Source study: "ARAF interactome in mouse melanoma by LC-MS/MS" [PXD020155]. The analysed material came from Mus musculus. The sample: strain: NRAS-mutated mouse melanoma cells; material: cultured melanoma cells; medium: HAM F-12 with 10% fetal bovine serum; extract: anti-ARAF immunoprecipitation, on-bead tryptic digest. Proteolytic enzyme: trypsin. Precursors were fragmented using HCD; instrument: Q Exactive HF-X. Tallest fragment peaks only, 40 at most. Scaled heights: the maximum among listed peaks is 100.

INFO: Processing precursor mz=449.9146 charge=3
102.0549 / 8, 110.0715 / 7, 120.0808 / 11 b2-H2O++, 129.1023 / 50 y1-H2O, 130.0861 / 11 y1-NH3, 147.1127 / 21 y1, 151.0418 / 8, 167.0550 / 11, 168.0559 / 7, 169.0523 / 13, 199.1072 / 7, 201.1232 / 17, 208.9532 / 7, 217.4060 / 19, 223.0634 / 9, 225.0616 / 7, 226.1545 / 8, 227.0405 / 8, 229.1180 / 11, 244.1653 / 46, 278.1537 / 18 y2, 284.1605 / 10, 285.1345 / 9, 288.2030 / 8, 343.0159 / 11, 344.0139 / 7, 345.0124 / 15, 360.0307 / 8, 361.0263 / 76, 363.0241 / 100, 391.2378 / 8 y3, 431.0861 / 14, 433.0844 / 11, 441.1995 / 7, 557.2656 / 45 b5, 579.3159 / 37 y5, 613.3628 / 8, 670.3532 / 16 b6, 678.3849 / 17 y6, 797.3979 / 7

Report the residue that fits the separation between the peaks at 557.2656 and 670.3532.
The gap equals 113.0876 and corresponds to leucine or isoleucine (L/I), which has a residue mass of 113.0841.

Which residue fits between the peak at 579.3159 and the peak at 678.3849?
The gap amounts to 99.0690; the matching residue is valine (V) at residue mass 99.0684.

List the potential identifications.
KQANDLVSTLMK
P(correct): 0.99

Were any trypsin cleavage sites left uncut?
1, C-terminal to K1.

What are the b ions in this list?
b5 and b6.

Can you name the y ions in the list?
y1, y2, y3, y5 and y6.